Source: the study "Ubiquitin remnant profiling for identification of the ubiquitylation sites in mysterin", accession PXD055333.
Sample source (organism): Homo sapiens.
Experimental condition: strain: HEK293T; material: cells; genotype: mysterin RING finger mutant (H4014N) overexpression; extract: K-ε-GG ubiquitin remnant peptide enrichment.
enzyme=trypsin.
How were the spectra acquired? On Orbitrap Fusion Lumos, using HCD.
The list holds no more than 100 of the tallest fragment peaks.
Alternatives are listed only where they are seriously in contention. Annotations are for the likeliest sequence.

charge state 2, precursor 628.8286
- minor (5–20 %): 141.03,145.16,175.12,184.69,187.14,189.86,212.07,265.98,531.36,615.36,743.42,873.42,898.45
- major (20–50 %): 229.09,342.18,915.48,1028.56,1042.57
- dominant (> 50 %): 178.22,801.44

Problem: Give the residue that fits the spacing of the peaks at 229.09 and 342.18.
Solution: Observed difference: 113.09. Matching residue: leucine or isoleucine (L/I). Residue mass: 113.08.

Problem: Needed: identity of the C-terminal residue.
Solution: Arginine, written R.

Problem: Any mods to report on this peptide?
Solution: Yes. Reportable: a diglycine remnant of ubiquitin on K8.

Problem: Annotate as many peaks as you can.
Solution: y1 (175.12); y5 (801.44); y6 (915.48); y7 (1028.56); b2 (229.09); b3 (342.18); y6-NH3 (898.45); b2-NH3 (212.07)

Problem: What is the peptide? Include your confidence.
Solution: NNLNPTWK(gg)R
Certainty: very strong, 99%